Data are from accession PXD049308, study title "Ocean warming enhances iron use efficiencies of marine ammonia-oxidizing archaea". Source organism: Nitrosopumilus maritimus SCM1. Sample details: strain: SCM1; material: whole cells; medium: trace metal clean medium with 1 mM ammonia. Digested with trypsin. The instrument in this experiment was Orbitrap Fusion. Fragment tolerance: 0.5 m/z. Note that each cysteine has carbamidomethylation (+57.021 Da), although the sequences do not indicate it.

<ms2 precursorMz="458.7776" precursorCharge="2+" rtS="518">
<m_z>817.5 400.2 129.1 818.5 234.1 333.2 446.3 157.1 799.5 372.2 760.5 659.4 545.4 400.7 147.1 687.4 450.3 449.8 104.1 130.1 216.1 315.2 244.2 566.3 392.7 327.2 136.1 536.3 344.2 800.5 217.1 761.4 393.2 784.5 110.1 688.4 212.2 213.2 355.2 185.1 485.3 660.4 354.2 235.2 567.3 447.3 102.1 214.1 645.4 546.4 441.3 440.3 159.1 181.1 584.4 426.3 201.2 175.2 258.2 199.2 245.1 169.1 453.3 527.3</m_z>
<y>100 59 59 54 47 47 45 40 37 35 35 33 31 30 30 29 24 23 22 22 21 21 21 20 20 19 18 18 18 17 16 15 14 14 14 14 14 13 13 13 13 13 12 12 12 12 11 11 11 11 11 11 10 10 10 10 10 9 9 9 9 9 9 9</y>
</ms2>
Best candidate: VGTNVIVSK
Match confidence: 99%
Next best: none found
Chemical formula: C40H73N11O13
Precursor mass error: +1.9 ppm
Taxon: Nitrosopumilus maritimus
Neutral mass: 915.541 Da
Fragment ions:
a2 129.1
y1 147.1
b2 157.1
y2-H2O 216.1
y2 234.1
b3 258.2
y3-H2O 315.2
y3 333.2
b4-H2O 354.2
b4-NH3 355.2
b4 372.2
y4 446.3
y4 iso1 447.3
parent-H2O++ 449.8
b5-H2O 453.3
y5 545.4
y5 iso1 546.4
b6-H2O 566.3
b6 584.4
y6 659.4
y6 iso1 660.4
y7 760.5
y7 iso1 761.4
y8 817.5
y8 iso1 818.5